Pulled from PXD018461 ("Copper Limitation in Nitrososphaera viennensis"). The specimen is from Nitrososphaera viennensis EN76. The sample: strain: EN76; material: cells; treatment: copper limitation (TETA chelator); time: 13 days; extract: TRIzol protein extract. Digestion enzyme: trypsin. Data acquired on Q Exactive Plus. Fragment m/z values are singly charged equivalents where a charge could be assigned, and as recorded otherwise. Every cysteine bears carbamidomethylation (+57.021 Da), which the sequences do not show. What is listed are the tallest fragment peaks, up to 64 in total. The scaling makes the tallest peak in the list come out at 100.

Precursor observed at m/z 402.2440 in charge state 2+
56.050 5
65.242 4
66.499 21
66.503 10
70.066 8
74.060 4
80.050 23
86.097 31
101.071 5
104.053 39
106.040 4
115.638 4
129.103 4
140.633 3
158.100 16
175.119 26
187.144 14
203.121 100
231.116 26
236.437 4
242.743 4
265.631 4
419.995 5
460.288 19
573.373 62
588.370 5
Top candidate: MVITALR (probable)
Modifications: none
Monoisotopic mass: 802.4735 Da
Mass error: -0.1 ppm
Share of listed intensity explained: 68%
Stretches of unproven order: M1-V2, T4-L6
What each peak is:
203.121	a2
573.373	y5
104.053	M immonium
86.097	L/I immonium
175.119	y1
231.116	b2
460.288	y4
74.060	T immonium